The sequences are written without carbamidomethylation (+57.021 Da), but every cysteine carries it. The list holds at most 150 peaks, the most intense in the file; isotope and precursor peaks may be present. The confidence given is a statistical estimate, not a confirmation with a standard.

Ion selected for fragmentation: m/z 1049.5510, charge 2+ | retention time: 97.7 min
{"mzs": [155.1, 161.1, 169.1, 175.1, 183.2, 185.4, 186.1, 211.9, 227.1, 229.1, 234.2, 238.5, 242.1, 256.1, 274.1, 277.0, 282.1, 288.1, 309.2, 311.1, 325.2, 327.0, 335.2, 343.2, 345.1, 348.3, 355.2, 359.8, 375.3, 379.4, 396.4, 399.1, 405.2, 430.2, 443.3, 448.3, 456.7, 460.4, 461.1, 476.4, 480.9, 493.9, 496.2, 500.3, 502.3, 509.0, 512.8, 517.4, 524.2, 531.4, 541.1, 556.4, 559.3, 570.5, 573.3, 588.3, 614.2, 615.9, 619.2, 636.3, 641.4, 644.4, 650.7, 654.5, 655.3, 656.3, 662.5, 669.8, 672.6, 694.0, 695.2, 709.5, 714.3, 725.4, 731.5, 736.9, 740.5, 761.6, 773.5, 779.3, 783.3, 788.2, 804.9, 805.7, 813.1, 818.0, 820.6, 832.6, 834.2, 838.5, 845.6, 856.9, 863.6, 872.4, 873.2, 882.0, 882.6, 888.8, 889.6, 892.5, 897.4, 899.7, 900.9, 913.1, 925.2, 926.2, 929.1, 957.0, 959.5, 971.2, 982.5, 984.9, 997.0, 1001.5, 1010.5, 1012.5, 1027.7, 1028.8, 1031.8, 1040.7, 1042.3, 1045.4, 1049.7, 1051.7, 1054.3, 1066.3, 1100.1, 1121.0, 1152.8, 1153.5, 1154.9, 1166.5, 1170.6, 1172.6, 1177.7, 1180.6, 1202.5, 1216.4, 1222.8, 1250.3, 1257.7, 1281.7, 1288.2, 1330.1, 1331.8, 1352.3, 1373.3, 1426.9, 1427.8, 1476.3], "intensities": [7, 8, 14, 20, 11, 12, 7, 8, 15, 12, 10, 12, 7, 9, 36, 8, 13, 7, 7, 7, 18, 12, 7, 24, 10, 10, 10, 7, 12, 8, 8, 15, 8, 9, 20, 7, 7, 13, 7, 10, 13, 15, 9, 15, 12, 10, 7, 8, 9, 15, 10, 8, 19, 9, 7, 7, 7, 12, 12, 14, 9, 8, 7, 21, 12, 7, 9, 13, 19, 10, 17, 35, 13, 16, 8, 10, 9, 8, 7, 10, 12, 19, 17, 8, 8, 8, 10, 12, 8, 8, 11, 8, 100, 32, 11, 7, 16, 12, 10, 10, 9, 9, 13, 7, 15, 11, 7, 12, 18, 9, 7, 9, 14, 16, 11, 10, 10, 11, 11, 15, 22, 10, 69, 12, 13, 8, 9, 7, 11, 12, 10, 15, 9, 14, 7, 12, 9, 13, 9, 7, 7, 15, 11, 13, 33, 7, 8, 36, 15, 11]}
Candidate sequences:
  IAIGPGYPLGTVDLDWSPAR, 99%
Mods: none
Mass error: -1.0 ppm
Matched intensity: 19%
Species: Methylorubrum extorquens
Precursor neutral mass: 2097.087 Da
Annotated peaks: 175.1 is y1 | 343.2 is y3 | 430.2 is y4 | 731.5 is y6 | 959.5 is y8 | 1216.4 is y11 | 1426.9 is y13 | 872.4 is y16++ | 185.4 is b2 | 355.2 is b4 | 882.6 is b9 | 229.1 is y2-NH3 | 325.2 is y3-H2O | 863.6 is y16-H2O++ | 654.5 is b7-H2O | 644.4 is a7 | 1427.8 is y13 isotope

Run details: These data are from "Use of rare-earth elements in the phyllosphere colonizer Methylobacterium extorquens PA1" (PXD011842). The specimen is from Methylorubrum extorquens PA1. Sample conditions: strain: PA1; material: bacterial cells. The protease used was trypsin. Fragmentation by HCD; spectra measured on Orbitrap Fusion. Fragments were measured at unit resolution, so match them within 0.5 m/z.